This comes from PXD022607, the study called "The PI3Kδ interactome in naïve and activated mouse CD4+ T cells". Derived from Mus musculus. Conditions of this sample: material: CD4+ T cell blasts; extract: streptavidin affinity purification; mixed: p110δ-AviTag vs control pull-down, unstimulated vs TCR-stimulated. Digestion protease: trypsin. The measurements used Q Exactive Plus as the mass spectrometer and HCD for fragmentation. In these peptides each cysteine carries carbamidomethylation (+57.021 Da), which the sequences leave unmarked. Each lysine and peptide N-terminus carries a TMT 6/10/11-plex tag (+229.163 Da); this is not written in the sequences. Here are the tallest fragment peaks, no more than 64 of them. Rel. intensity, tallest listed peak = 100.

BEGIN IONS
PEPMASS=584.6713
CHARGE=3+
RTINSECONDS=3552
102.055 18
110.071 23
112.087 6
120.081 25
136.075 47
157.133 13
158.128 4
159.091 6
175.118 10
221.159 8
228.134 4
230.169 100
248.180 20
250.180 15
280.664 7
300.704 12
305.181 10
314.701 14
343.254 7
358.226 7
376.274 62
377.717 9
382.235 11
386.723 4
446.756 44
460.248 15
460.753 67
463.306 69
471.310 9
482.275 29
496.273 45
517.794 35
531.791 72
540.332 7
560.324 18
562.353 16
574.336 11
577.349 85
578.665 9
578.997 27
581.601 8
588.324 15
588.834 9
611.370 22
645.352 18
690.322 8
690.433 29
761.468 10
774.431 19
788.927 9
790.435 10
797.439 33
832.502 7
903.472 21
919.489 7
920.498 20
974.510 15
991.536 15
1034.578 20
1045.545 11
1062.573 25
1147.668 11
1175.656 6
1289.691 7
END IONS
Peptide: LREYEAALNSK (99%)
Calculated monoisotopic mass: 1750.9983 Da
Mass error: -3.6 ppm
Bond coverage: 9 of 10
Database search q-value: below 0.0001
Protein: Lamin-B1 (Lmnb1, P14733)
Organism: Mus musculus
Order taken from the database: Y4-E5
Explained peaks: 102.055 is immonium E, 112.087 is immonium R-NH3, 136.075 is immonium Y, 228.134 is internal LN, 230.169 is tag ion, 250.180 is b2++, 280.664 is y3-NH3++, 314.701 is b3++, 343.254 is b1, 376.274 is y1, 460.753 is b5++, 463.306 is y2, 496.273 is b6++, 531.791 is b7++, 560.324 is y3-NH3, 577.349 is y3, 578.665 is p-H2O+++, 578.997 is p-NH3+++, 611.370 is b3-NH3, 645.352 is b9++, 690.433 is y4, 761.468 is y5, 774.431 is b4-NH3, 832.502 is y6, 903.472 is b5-NH3, 920.498 is b5, 974.510 is b6-NH3, 991.536 is b6, 1034.578 is a7, 1045.545 is b7-NH3, 1062.573 is b7, 1147.668 is a8, 1175.656 is b8, 1289.691 is b9